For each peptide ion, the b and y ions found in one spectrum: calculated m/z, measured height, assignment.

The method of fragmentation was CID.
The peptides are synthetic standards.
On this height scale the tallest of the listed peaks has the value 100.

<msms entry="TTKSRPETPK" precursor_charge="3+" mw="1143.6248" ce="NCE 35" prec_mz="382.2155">
<mz>147.113 203.103 244.166 287.669 331.198 336.195 345.213 364.208 400.717 407.725 451.241 471.772 499.767 571.309 727.410 814.442</mz>
<intensity>9 9 10 10 1 13 3 48 42 25 19 100 17 4 1 1</intensity>
<annotation>"y1" "b2" "y2" "b5^2" "b3" "b6^2" "y3" "y6^2" "b7^2" "y7^2" "b8^2" "y8^2" "b9^2" "y5" "y6" "y7"</annotation>
</msms>

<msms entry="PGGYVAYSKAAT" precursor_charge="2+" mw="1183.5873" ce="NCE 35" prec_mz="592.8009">
<mz>191.103 212.103 262.140 356.187 375.166 390.235 462.235 474.235 477.267 487.253 497.753 515.764 533.272 544.275 545.272 640.330 708.335 711.367 795.367 810.436 923.462 973.499 994.499 1030.520 1065.536 1087.542</mz>
<intensity>2 16 8 1 92 12 3 80 40 1 26 2 74 2 65 52 66 100 12 45 15 4 12 10 16 9</intensity>
<annotation>"y2" "b3" "y3" "y7^2" "b4" "y4" "b9^2" "b5" "y5" "y9^2" "b10^2" "y10^2" "b11^2" "y11^2" "b6" "y6" "b7" "y7" "b8" "y8" "b9" "y9" "b10" "y10" "b11" "y11"</annotation>
</msms>

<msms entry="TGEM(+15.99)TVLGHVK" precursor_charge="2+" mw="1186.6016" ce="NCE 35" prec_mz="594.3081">
<mz>246.181 277.176 288.119 377.235 383.240 435.154 440.262 450.752 471.721 515.273 521.255 536.202 543.784 553.346 635.271 652.414 748.355 753.462 805.376 900.497 942.435 1029.540 1041.503 1086.561</mz>
<intensity>12 7 11 1 10 14 67 12 6 17 6 8 29 100 10 30 10 42 2 26 17 3 26 1</intensity>
<annotation>"y2" "y5^2" "b3" "y7^2" "y3" "b4" "y4" "y8^2" "b9^2" "y9^2" "b10^2" "b5" "y10^2" "y5" "b6" "y6" "b7" "y7" "b8" "y8" "b9" "y9" "b10" "y10"</annotation>
</msms>

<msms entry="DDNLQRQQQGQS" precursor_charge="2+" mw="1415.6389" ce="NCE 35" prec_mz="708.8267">
<mz>231.061 234.108 291.130 345.104 416.207 419.188 458.188 480.236 536.778 547.247 563.765 586.247 592.276 593.800 651.313 656.305 675.306 742.348 831.407 870.406 959.465 998.465 1072.549 1126.524 1183.545 1186.592</mz>
<intensity>1 1 6 2 1 10 5 1 1 11 16 9 10 9 16 100 13 19 17 23 12 36 1 38 10 1</intensity>
<annotation>"b2" "y2" "y3" "b3" "y7^2" "y4" "b4" "y8^2" "y9^2" "y5" "b9^2" "b5" "b10^2" "y10^2" "y11^2" "b11^2" "y6" "b6" "y7" "b7" "y8" "b8" "y9" "b9" "b10" "y10"</annotation>
</msms>

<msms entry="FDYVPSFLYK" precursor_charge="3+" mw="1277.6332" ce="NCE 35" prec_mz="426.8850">
<mz>147.113 212.134 263.103 285.668 310.176 329.184 423.260 426.166 427.245 508.776 525.234 570.329 622.287 657.361 709.319 754.413 853.482 856.388</mz>
<intensity>4 2 100 2 10 2 12 13 4 5 19 2 1 1 1 3 1 1</intensity>
<annotation>"y1" "y3^2" "b2" "y4^2" "y2" "y5^2" "y3" "b3" "y7^2" "y8^2" "b4" "y4" "b5" "y5" "b6" "y6" "y7" "b7"</annotation>
</msms>

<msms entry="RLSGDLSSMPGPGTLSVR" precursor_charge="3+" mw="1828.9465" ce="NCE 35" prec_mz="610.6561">
<mz>175.119 181.113 237.655 265.140 270.192 274.187 288.179 321.682 357.224 361.219 365.198 365.216 393.727 408.714 414.246 442.253 474.234 474.303 507.774 522.761 529.273 551.271 551.290 575.351 594.806 628.309 632.373 642.357 651.348 678.832 708.861 729.389 729.425 735.375 737.372 778.891 786.447 816.421 828.425 837.430 883.500 947.461 1014.540 1101.536 1101.572</mz>
<intensity>1 1 1 1 1 1 1 1 1 2 10 10 3 4 1 97 27 27 11 11 1 13 13 3 5 2 2 2 1 2 1 16 16 4 1 2 9 22 3 1 100 53 1 2 2</intensity>
<annotation>"y1" "y3^2" "y4^2" "b5^2" "b2" "y2" "y5^2" "b6^2" "b3" "y3" "b7^2" "y7^2" "y8^2" "b8^2" "b4" "y9^2" "b9^2" "y4" "y10^2" "b10^2" "b5" "b11^2" "y11^2" "y5" "y12^2" "b13^2" "y6" "b6" "y13^2" "b14^2" "y14^2" "b7" "y7" "b15^2" "y15^2" "b16^2" "y8" "b8" "b17^2" "y17^2" "y9" "b9" "y10" "b11" "y11"</annotation>
</msms>

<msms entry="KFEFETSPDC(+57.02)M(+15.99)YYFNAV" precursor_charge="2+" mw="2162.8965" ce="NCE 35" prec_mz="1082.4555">
<mz>303.166 405.213 450.235 483.732 541.245 552.282 613.298 621.261 681.324 776.310 776.361 782.372 857.842 869.404 923.397 931.376 966.457 988.398 1198.454 1241.514 1295.507 1382.539 1388.550 1483.587 1551.613 1612.629 1714.676 1759.698 1861.745 1888.740 1975.788</mz>
<intensity>1 4 7 1 1 9 9 2 19 6 6 35 10 100 7 7 13 46 2 12 96 35 15 15 28 6 35 6 22 2 1</intensity>
<annotation>"y3" "b3" "y4" "b8^2" "b9^2" "b4" "y5" "b10^2" "b5" "b12^2" "y6" "b6" "b13^2" "b7" "y7" "b14^2" "b8" "b15^2" "y9" "b10" "y10" "y11" "b11" "y12" "b12" "y13" "b13" "y14" "b14" "y15" "b15"</annotation>
</msms>

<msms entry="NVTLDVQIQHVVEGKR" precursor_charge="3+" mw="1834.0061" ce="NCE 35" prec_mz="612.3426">
<mz>175.119 214.119 245.143 303.214 315.166 344.211 360.235 412.741 428.250 476.770 489.278 533.312 543.277 588.346 597.341 624.341 642.346 646.875 673.875 687.415 704.389 760.931 766.907 770.404 811.455 824.474 860.989 883.488 952.532 1011.547 1475.785</mz>
<intensity>1 4 1 1 1 1 1 1 1 1 1 2 1 1 2 1 1 4 1 1 11 14 1 1 100 1 1 1 1 1 1</intensity>
<annotation>"y1" "b2" "y4^2" "y2" "b3" "y6^2" "y3" "y7^2" "b4" "y8^2" "y4" "y9^2" "b5" "y5" "y10^2" "b11^2" "b6" "y11^2" "b12^2" "y6" "y12^2" "y13^2" "b14^2" "b7" "y14^2" "y7" "y15^2" "b8" "y8" "b9" "b13"</annotation>
</msms>

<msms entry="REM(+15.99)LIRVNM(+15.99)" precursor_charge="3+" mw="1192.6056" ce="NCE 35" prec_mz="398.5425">
<mz>143.579 166.053 217.097 268.136 273.639 280.096 286.151 324.679 330.181 379.165 381.221 408.231 433.186 457.766 514.787 519.260 535.266 546.270 648.350 659.354 761.434</mz>
<intensity>1 22 15 3 12 9 5 9 30 10 21 52 31 56 100 10 42 36 13 3 1</intensity>
<annotation>"b2^2" "y1" "b3^2" "y4^2" "b4^2" "y2" "b2" "y5^2" "b5^2" "y3" "y6^2" "b6^2" "b3" "b7^2" "b8^2" "y8^2" "y4" "b4" "y5" "b5" "y6"</annotation>
</msms>

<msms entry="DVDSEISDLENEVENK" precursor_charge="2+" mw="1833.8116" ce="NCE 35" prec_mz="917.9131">
<mz>261.156 330.130 390.198 417.162 489.267 546.204 588.773 618.309 645.315 659.288 709.836 732.352 746.320 753.352 810.865 860.400 861.347 861.395 974.431 974.479 1089.506 1103.474 1176.538 1217.517 1289.622 1346.559 1445.628 1505.697 1574.670 1620.724 1688.713</mz>
<intensity>2 3 15 3 16 14 1 7 1 31 1 45 15 4 11 2 52 52 40 40 37 29 100 4 38 22 37 5 14 2 7</intensity>
<annotation>"y2" "b3" "y3" "b4" "y4" "b5" "y10^2" "y5" "y11^2" "b6" "y12^2" "y6" "b7" "y13^2" "y14^2" "y15^2" "b8" "y7" "b9" "y8" "y9" "b10" "y10" "b11" "y11" "b12" "b13" "y13" "b14" "y14" "b15"</annotation>
</msms>

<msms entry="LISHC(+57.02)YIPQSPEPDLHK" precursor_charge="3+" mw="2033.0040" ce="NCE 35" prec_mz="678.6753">
<mz>199.132 226.137 227.175 284.172 305.171 306.152 314.207 387.684 397.256 418.219 444.226 451.266 461.735 492.752 512.283 525.764 556.781 574.291 600.298 609.336 611.297 630.833 648.824 712.364 713.345 738.378 774.360 792.380 819.385 835.431 860.909 875.927 887.444 904.425 922.463 944.457 960.967 984.497 1050.521 1112.556 1147.574 1199.588 1260.658 1425.683</mz>
<intensity>1 5 3 1 1 1 2 1 4 14 3 1 15 2 17 1 21 100 22 15 2 4 2 2 2 2 10 2 1 44 2 1 81 13 21 6 1 1 2 7 8 10 1 1</intensity>
<annotation>"y3^2" "b4^2" "b2" "y2" "y5^2" "b5^2" "b3" "b6^2" "y3" "y7^2" "b7^2" "b4" "y8^2" "b8^2" "y4" "y9^2" "b9^2" "y10^2" "b10^2" "y5" "b5" "y11^2" "b11^2" "y12^2" "b12^2" "y6" "b6" "y13^2" "b14^2" "y7" "y14^2" "b15^2" "b7" "y15^2" "y8" "b16^2" "y16^2" "b8" "y9" "b9" "y10" "b10" "y11" "b12"</annotation>
</msms>

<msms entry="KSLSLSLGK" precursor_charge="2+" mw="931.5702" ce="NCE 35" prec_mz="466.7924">
<mz>147.113 204.134 216.134 259.171 265.171 317.218 329.218 359.229 365.229 393.740 404.250 416.250 517.334 529.334 604.366 616.366 717.451 729.451 786.472 804.483</mz>
<intensity>3 6 3 1 1 4 2 1 1 1 8 1 5 3 18 2 28 5 14 100</intensity>
<annotation>"y1" "y2" "b2" "y5^2" "b5^2" "y3" "b3" "y7^2" "b7^2" "b8^2" "y4" "b4" "y5" "b5" "y6" "b6" "y7" "b7" "b8" "y8"</annotation>
</msms>

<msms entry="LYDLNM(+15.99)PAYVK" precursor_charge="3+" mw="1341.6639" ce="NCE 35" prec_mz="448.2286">
<mz>147.113 205.126 246.181 277.155 289.171 362.689 392.182 419.710 480.282 505.266 615.297 619.309 724.370 766.344 838.413 863.397 1066.524</mz>
<intensity>6 1 2 100 1 22 2 6 1 2 1 1 10 1 1 1 1</intensity>
<annotation>"y1" "y3^2" "y2" "b2" "y5^2" "y6^2" "b3" "y7^2" "y4" "b4" "y10^2" "b5" "y6" "b6" "y7" "b7" "y9"</annotation>
</msms>